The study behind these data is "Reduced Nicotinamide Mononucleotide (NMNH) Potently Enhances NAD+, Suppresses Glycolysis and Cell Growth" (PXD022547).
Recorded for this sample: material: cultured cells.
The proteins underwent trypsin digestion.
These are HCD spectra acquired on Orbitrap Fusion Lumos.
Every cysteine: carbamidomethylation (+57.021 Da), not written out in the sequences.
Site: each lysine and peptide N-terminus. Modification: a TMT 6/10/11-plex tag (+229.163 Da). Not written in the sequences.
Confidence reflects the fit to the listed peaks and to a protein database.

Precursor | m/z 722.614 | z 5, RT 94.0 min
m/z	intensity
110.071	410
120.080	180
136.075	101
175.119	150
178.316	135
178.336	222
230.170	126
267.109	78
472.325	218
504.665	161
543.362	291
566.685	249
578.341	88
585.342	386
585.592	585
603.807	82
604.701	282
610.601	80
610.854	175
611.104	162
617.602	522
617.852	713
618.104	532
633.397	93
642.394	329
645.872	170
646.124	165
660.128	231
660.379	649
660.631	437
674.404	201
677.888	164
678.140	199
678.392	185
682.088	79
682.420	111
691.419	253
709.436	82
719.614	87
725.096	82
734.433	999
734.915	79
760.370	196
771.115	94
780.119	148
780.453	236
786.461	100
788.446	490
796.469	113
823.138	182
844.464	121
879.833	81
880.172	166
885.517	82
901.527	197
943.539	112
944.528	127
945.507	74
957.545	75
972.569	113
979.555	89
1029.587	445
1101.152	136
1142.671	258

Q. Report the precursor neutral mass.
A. 3608.034 Da = 5 × (m/z − 1.00728).

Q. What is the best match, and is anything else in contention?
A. LLEKPKDADNLFEHELGALNMAALLR (confidence 99%)

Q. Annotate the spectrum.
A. imm. H 110.071, imm. F 120.080, y1 175.119, cleaved tag 230.170, EH internal 267.109, y4 472.325, b7^3 504.665, y5 543.362, b9^3 566.685, b10^3 604.701, b11^3 642.394, y6 674.404, b12^3 691.419, b13^3 734.433, b14^3 780.119, b14^3+i 780.453, y7 788.446, b15^3 823.138, b17^3 879.833, b17^3+i 880.172, y8 901.527, y9 972.569, y10 1029.587, b13^2 1101.152, y11 1142.671

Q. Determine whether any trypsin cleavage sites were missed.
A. The sequence shows 1: after K6.

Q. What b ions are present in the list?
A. b7, b9, b10, b11, b12, b13, b14, b15 and b17.